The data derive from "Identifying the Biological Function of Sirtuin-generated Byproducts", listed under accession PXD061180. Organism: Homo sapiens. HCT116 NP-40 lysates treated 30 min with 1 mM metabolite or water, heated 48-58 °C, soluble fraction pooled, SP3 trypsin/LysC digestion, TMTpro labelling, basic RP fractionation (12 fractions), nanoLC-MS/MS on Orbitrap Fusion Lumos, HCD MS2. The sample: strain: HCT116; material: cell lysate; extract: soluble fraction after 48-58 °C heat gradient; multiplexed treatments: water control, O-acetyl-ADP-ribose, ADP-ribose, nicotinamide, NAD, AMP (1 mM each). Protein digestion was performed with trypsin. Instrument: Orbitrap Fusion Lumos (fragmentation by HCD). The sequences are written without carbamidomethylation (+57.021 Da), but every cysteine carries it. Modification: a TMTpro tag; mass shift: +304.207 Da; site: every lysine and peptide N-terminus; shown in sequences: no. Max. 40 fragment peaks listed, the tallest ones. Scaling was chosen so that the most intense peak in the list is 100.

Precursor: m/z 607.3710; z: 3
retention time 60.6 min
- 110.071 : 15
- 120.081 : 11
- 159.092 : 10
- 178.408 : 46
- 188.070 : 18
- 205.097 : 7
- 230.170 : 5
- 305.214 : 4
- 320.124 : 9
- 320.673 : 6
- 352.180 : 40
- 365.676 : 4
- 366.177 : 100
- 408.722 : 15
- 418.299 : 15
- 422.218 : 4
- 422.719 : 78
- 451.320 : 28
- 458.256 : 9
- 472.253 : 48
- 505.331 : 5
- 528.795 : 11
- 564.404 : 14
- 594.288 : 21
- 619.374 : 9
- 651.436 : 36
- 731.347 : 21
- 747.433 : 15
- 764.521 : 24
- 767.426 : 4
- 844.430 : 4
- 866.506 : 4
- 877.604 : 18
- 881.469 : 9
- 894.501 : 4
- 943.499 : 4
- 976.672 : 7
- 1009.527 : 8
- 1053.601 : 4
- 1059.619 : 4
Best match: ECHLVILSLK
Reliability: 0.99
Chemical formula: C70[13C]14H144N16[15N]4O21S
Precursor error: +1.4 ppm
Matched intensity: 62%
Bond coverage: 8 of 9
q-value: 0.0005
Protein match: Nucleolus and neural progenitor protein (NEPRO, Q6NW34)
Organism: Homo sapiens
Stretches of unproven order: E1-C2
Peak annotations: 451.32 [y(1)], 564.40 [y(2)], 651.44 [y(3)], 764.52 [y(4)], 877.60 [y(5)], 976.67 [y(6)], 594.29 [b(2)], 731.35 [b(3)], 366.18 [b(3)^2], 844.43 [b(4)], 422.72 [b(4)^2], 943.50 [b(5)], 472.25 [b(5)^2], 528.80 [b(6)^2], 110.07 [H immonium], 305.21 [whole tag]